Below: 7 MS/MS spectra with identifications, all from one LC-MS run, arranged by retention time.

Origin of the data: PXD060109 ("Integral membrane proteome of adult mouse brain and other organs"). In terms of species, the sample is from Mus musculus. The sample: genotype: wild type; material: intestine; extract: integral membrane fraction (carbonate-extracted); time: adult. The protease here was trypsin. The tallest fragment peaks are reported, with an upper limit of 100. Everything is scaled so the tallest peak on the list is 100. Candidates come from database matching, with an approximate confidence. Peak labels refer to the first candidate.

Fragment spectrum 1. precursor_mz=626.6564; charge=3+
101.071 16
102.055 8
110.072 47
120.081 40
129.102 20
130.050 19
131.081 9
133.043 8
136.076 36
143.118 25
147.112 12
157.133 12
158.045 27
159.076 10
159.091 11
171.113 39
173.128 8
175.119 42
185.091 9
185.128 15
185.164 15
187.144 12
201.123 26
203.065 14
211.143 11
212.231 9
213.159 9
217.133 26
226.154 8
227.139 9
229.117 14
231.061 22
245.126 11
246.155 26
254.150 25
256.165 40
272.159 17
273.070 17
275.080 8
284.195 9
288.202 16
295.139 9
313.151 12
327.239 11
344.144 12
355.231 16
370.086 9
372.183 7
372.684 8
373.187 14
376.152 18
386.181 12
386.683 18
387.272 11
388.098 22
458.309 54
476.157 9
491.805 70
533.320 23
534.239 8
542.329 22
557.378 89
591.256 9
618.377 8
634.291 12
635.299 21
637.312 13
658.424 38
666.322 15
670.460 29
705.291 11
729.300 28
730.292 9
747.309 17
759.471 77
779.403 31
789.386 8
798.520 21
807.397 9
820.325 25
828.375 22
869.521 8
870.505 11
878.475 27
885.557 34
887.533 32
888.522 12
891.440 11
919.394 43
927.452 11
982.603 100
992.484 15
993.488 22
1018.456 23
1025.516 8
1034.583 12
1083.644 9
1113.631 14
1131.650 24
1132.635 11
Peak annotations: 557.38 -> y5; 759.47 -> y7; 458.31 -> y4; 175.12 -> y1; 120.08 -> Imm-F; 658.42 -> y6; 887.53 -> y8; 729.30 -> b8-H2O; 254.15 -> b3-H2O; 1131.65 -> y10; 272.16 -> b3; 747.31 -> b8; 101.07 -> Imm-Q; 288.20 -> y2; 1113.63 -> y10-H2O; 373.19 -> internal-PFQ; 1034.58 -> y9; 870.51 -> y8-NH3; 387.27 -> y3; 159.08 -> b2; 730.29 -> b8-NH3; 284.20 -> internal-AVL; 131.08 -> a2; 869.52 -> y8-H2O; 133.04 -> Imm-C(cam)
Peptide: GTLGGSNC(+57.02)PFQTTVAVLR
Match confidence: secure, 99%
Protein: Heme oxygenase 2 (Hmox2, O70252); Species: Mus musculus; Precursor neutral mass: 1876.947 Da; Order taken from the database: G1-T2, G4-C8

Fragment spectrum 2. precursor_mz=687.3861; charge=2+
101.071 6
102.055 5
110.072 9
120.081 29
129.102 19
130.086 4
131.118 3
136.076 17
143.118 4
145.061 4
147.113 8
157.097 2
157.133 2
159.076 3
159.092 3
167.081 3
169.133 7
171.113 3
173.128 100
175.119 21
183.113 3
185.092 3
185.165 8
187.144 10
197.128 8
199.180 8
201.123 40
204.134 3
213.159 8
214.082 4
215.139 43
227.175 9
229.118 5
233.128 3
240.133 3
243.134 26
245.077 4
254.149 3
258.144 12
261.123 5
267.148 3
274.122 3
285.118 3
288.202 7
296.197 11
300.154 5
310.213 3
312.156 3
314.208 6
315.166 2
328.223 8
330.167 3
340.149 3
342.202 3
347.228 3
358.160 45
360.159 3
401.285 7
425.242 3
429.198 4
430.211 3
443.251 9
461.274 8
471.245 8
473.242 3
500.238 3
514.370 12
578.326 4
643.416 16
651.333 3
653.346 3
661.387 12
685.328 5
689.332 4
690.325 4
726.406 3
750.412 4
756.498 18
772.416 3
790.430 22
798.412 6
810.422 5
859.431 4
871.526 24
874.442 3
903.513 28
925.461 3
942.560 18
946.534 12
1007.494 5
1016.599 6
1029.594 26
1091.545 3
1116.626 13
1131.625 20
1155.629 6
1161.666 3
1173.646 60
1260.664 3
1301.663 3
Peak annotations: 173.13 -> a2; 1173.65 -> y11; 358.16 -> internal-DLE; 201.12 -> b2; 1029.59 -> y9; 871.53 -> y7; 175.12 -> y1; 756.50 -> y6; 942.56 -> y8; 643.42 -> y5; 1116.63 -> y10; 514.37 -> y4; 258.14 -> b3; 471.25 -> internal-DLEL; 401.29 -> y3; 288.20 -> y2; 1155.63 -> y11-H2O; 300.15 -> internal-ADL; 102.06 -> Imm-E; 429.20 -> internal-ADLE; 578.33 -> y11-H2O^2; 340.15 -> internal-DLE-H2O; 240.13 -> b3-H2O; 183.11 -> b2-H2O
Peptide: SLGSSADLELLLR
Match confidence: secure, 99%
Protein: Solute carrier family 35 member C2 (Slc35c2, Q8VCX2); Species: Mus musculus; Precursor neutral mass: 1372.758 Da; Order taken from the database: S1-L2

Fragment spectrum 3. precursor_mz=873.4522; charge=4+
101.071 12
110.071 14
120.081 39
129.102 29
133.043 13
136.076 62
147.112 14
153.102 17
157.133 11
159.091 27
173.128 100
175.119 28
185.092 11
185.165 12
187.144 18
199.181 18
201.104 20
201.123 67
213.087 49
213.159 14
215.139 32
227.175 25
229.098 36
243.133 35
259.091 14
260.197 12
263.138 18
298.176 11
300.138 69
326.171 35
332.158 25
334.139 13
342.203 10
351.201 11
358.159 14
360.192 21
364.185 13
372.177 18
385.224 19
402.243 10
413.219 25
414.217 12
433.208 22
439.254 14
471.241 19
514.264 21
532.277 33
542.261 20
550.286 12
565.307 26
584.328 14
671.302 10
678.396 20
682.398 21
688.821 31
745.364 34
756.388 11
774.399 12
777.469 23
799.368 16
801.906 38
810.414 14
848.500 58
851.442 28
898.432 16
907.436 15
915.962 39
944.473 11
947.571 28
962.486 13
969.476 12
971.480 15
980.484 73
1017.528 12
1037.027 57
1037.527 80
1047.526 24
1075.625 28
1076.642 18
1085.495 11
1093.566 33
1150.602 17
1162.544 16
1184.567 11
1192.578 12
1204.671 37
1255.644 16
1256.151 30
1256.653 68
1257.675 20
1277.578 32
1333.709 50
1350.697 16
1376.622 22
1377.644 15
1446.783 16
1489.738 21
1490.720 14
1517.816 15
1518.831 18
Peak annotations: 173.13 -> a2; 1037.53 -> y17^2 iso1; 980.48 -> b9; 1256.65 -> y21^2 iso1; 201.12 -> b2; 136.08 -> Imm-Y; 1037.03 -> y17^2; 915.96 -> y15^2; 801.91 -> y13^2; 326.17 -> internal-PDI; 745.36 -> y12^2; 532.28 -> b5-H2O; 1093.57 -> y18^2; 1277.58 -> y10; 688.82 -> y11^2; 1256.15 -> y21^2; 129.10 -> y1-H2O; 851.44 -> y14^2; 1047.53 -> y8; 433.21 -> b4-H2O; 682.40 -> y5; 1489.74 -> y12; 471.24 -> internal-LEEV; 372.18 -> internal-LEE; 1162.54 -> y9; 971.48 -> y16-H2O^2; 110.07 -> Imm-H; 147.11 -> y1; 358.16 -> internal-EEV; 439.25 -> internal-PDIL; 962.49 -> b9-H2O; 364.19 -> b3; 774.40 -> b7-H2O; 1192.58 -> b11; 550.29 -> b5; 260.20 -> y2; 342.20 -> internal-VLE
Peptide: TVYSVLETSPDILLEEVILVDDYSDREHLK
Match confidence: secure, 99%
Protein: Polypeptide N-acetylgalactosaminyltransferase 12 (Galnt12, Q8BGT9); Species: Mus musculus; Precursor neutral mass: 3489.780 Da; Order taken from the database: T1-V2, S4-V5, L6-S9, P10-D11, L14-E15, Y23-D25, R26-H28

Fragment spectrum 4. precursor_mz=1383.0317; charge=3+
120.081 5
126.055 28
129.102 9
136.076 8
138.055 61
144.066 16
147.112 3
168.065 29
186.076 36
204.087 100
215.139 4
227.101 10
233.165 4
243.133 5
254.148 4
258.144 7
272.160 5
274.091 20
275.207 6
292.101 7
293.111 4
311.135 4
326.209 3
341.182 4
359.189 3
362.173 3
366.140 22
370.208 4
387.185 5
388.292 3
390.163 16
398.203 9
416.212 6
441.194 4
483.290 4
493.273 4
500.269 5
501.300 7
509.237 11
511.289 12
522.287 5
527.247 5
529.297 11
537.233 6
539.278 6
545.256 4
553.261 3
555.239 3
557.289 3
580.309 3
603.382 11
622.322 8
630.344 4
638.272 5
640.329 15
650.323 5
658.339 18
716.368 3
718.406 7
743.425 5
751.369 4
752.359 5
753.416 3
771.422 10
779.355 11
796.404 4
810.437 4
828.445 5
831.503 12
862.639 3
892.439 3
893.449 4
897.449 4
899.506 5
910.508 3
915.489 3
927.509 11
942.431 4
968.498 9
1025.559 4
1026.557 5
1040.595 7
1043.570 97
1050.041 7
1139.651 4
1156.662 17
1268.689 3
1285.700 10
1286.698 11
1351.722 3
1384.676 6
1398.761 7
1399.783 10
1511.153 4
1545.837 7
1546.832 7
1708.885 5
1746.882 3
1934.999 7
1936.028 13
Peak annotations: 1043.57 -> y9; 658.34 -> b7; 1156.66 -> y10; 390.16 -> internal-EYP; 640.33 -> b7-H2O; 511.29 -> b6-H2O; 831.50 -> y7; 927.51 -> b10; 1286.70 -> y11 iso1; 529.30 -> b6; 603.38 -> y5; 779.36 -> internal-PEYFLE; 1285.70 -> y11; 771.42 -> b8; 129.10 -> y1-H2O; 398.20 -> b5-H2O; 136.08 -> Imm-Y; 718.41 -> y6; 1546.83 -> y13 iso1; 501.30 -> a6; 1935.00 -> y16; 1398.76 -> y12; 258.14 -> internal-GLS; 1545.84 -> y13; 1040.60 -> b11; 416.21 -> b5; 537.23 -> internal-PEYF; 275.21 -> y2; 522.29 -> y9^2; 387.19 -> internal-SGLE; 1026.56 -> y9-NH3; 828.45 -> b9; 743.43 -> a8; 120.08 -> Imm-F; 1708.89 -> y14; 272.16 -> b3; 341.18 -> b4-H2O; 630.34 -> a7; 1025.56 -> y9-H2O; 441.19 -> internal-PDLD; 810.44 -> b9-H2O; 254.15 -> b3-H2O; 1139.65 -> b12; 359.19 -> b4; 753.42 -> b8-H2O; 553.26 -> internal-EYFL; 147.11 -> y1; 1268.69 -> y11-NH3; 388.29 -> y3; 555.24 -> internal-PDLDN
Peptide: TGLSGLEIGVLVNNVGM(+15.99)SYEYPEYFLEIPDLDNTIKK
Match confidence: secure, 99%
Protein: Very-long-chain 3-oxoacyl-CoA reductase (Hsd17b12, O70503); Species: Mus musculus; Precursor neutral mass: 4146.073 Da; Order taken from the database: T1-L3, N13-Y21, P22-E23, P29-D30, N33-T34

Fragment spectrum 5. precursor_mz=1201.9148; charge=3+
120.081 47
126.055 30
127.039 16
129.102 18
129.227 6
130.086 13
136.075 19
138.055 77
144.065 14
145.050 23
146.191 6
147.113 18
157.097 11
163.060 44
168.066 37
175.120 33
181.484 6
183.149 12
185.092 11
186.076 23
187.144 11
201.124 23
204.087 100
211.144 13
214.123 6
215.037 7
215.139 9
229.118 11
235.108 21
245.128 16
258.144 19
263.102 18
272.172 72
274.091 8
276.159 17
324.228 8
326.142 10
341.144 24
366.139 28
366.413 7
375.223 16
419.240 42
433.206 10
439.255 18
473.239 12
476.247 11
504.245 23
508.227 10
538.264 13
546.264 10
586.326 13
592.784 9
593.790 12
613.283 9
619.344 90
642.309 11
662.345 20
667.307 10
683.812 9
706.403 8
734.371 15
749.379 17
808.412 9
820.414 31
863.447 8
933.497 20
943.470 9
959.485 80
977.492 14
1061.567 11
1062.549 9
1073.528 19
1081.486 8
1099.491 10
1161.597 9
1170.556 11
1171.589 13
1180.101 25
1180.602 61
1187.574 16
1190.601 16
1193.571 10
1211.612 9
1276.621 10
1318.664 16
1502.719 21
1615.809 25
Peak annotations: 272.17 -> y2; 120.08 -> Imm-F; 419.24 -> y3; 175.12 -> y1; 820.41 -> y6; 1615.81 -> y13; 235.11 -> a2; 933.50 -> y7; 136.08 -> Imm-Y; 263.10 -> b2; 439.26 -> internal-PLLD; 1190.60 -> y9; 1318.66 -> y10; 586.33 -> internal-PLLDF; 1061.57 -> y8; 943.47 -> y16-NH3^2; 808.41 -> y13^2; 324.23 -> internal-PLL
Peptide: DFFPLLDFAYM(+15.99)PNNSLSPSLQEQLC(+57.02)QLFPR
Match confidence: probable, 90%
Protein: Transmembrane protein 214 (Tmem214, Q8BM55); Species: Mus musculus; Precursor neutral mass: 3602.723 Da; Order taken from the database: D1-F2, F3-S17, P18-L20, C25-L27

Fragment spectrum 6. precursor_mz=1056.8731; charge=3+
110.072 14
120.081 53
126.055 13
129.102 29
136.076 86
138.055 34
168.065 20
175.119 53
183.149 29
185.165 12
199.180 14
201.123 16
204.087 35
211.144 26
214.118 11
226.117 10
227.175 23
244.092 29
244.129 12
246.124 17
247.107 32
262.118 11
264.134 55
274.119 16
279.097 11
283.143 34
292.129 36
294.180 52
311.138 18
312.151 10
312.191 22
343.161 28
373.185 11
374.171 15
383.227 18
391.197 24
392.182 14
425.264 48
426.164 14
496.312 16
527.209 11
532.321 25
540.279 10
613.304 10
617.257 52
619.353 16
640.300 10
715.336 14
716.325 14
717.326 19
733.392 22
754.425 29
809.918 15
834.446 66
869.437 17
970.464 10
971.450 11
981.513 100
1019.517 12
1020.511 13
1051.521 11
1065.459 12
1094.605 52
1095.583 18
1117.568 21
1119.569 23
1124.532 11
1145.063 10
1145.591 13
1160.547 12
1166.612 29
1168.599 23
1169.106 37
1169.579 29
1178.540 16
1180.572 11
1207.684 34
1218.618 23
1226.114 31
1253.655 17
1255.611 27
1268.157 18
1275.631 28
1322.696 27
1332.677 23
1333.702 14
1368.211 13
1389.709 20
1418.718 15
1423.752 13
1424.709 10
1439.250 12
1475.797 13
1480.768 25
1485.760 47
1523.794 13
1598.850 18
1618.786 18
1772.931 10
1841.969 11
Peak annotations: 981.51 -> y8; 136.08 -> Imm-Y; 834.45 -> y7; 264.13 -> a2; 120.08 -> Imm-F; 175.12 -> y1; 1094.61 -> y9; 617.26 -> b5-NH3; 1485.76 -> y12; 292.13 -> b2; 1207.68 -> y10; 244.09 -> internal-NE; 343.16 -> internal-VNE; 1275.63 -> b21^2; 1322.70 -> y11; 532.32 -> y4; 391.20 -> b3; 1332.68 -> y22^2; 1218.62 -> b20^2; 227.18 -> internal-LL; 733.39 -> y6; 1389.71 -> y23^2; 1598.85 -> y13; 1268.16 -> y21^2; 274.12 -> b2-H2O; 619.35 -> y5; 374.17 -> b3-NH3; 199.18 -> internal-LL-CO; 716.33 -> b6-NH3; 392.18 -> internal-LYD; 715.34 -> b6-H2O; 1439.25 -> y24^2; 244.13 -> internal-DK; 373.19 -> b3-H2O; 214.12 -> internal-VN; 279.10 -> internal-YD; 1841.97 -> y15; 262.12 -> internal-FN
Peptide: QYVNEVFNFSVDKLYDLLFTNSPFLR
Match confidence: secure, 99%
Protein: Protein Aster-B (Gramd1b, Q80TI0); Species: Mus musculus; Precursor neutral mass: 3167.597 Da; Order taken from the database: Q1-Y2, V6-V11, D12-K13, P23-L25

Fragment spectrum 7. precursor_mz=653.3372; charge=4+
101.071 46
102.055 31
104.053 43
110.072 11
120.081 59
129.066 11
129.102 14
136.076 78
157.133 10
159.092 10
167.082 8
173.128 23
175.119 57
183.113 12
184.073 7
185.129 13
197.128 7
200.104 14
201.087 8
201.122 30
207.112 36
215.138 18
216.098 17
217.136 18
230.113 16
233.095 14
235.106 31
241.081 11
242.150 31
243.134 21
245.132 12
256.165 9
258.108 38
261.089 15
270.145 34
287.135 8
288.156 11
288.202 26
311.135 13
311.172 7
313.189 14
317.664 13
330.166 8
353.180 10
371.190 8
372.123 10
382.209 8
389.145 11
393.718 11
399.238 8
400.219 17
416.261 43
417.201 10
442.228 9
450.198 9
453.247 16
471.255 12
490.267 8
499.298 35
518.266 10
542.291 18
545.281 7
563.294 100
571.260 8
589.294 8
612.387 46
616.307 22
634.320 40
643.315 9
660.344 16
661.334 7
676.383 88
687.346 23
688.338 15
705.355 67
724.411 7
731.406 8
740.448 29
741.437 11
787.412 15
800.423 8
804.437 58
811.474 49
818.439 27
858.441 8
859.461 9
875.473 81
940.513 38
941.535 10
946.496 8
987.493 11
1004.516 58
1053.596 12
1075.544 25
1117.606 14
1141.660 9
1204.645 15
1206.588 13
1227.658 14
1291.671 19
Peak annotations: 563.29 -> y4; 676.38 -> y5; 875.47 -> y7; 136.08 -> Imm-Y; 705.36 -> b7; 1004.52 -> y8; 804.44 -> y6; 175.12 -> y1; 811.47 -> y7-CH4SO; 101.07 -> Imm-Q; 104.05 -> Imm-M; 416.26 -> y3; 634.32 -> b6; 258.11 -> internal-QE; 940.51 -> y8-CH4SO; 207.11 -> a2; 499.30 -> y4-CH4SO; 270.15 -> internal-LSS-H2O; 102.06 -> Imm-E; 235.11 -> b2; 242.15 -> internal-QL; 201.12 -> internal-LS; 818.44 -> b8; 288.20 -> y2; 1075.54 -> b10; 687.35 -> b7-H2O; 173.13 -> internal-LS-CO; 616.31 -> b6-H2O; 243.13 -> internal-LE; 1291.67 -> y11; 215.14 -> internal-LE-CO; 217.14 -> internal-ML-CO; 400.22 -> internal-ASQL; 216.10 -> internal-SQ; 230.11 -> internal-QE-CO; 1204.65 -> y10; 261.09 -> internal-EM; 787.41 -> y6-NH3; 688.34 -> b7-NH3; 1117.61 -> y9; 233.10 -> internal-EM-CO; 313.19 -> internal-QLA; 200.10 -> internal-AQ; 185.13 -> internal-LA; 1206.59 -> b11; 245.13 -> internal-ML; 183.11 -> internal-LS-H2O; 1053.60 -> y9-CH4SO; 389.15 -> internal-QEM; 987.49 -> y8-NH3; 288.16 -> internal-LSS; 417.20 -> internal-SSLE; 353.18 -> internal-IQE-H2O; 157.13 -> internal-LA-CO; 442.23 -> internal-AIQE; 450.20 -> b4; 256.17 -> internal-LAA; 330.17 -> internal-SLE; 858.44 -> y7-NH3; 371.19 -> internal-IQE; 946.50 -> b9; 287.14 -> internal-ASQ; 201.09 -> internal-EA; 800.42 -> b8-H2O; 399.24 -> y3-NH3
Peptide: YASQLAAIQEMLSSLEAQLM(+15.99)QIR
Match confidence: secure, 99%
Protein: Keratin, type I cytoskeletal 20 (Krt20, Q9D312); Species: Mus musculus; Precursor neutral mass: 2609.320 Da; Order taken from the database: Y1-A2, S3-Q4, L5-A6